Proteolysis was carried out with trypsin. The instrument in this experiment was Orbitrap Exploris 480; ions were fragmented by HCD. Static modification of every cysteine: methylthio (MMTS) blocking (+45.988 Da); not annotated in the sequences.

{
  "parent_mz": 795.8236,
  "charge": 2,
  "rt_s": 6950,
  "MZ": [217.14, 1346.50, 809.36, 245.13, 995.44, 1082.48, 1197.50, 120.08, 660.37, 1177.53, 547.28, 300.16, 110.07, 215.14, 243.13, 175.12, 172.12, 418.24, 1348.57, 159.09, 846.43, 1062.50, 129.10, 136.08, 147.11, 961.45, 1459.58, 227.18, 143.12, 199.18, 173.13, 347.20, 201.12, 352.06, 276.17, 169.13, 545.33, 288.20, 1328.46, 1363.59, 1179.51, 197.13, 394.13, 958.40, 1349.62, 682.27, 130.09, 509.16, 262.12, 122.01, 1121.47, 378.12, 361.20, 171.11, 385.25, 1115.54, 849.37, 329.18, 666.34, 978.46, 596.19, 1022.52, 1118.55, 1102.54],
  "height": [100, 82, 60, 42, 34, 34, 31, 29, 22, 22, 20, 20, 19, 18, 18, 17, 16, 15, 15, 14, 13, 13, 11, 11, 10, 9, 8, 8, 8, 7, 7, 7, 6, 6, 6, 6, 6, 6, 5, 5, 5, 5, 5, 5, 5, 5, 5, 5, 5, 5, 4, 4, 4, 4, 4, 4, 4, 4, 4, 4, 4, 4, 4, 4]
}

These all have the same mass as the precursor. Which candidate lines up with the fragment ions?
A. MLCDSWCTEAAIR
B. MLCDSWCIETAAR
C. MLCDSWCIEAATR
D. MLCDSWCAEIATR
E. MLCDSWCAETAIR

It is C, MLCDSWCIEAATR. b and y ions that find a matching peak: 13 for A, 14 for B, 16 for C, 14 for D and 13 for E.

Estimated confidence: fairly high, 90%
What each peak is:
159.09	imm. W
175.12	y1
217.14	a2
245.13	b2
276.17	y2
347.20	y3
352.06	int CDS
378.12	int LCD
394.13	b3
418.24	y4
509.16	b4
547.28	y5
596.19	b5
660.37	y6
809.36	y7
995.44	y8
1082.48	y9
1197.50	y10
1346.50	y11
1459.58	y12
Looks chimeric with: LEGLDTDWDALWR, charge 2, m/z 795.39; its peaks: b2 243.13, b3 300.16, y2 361.20, y6 846.43, y7 961.45, y8 1062.50, y9 1177.53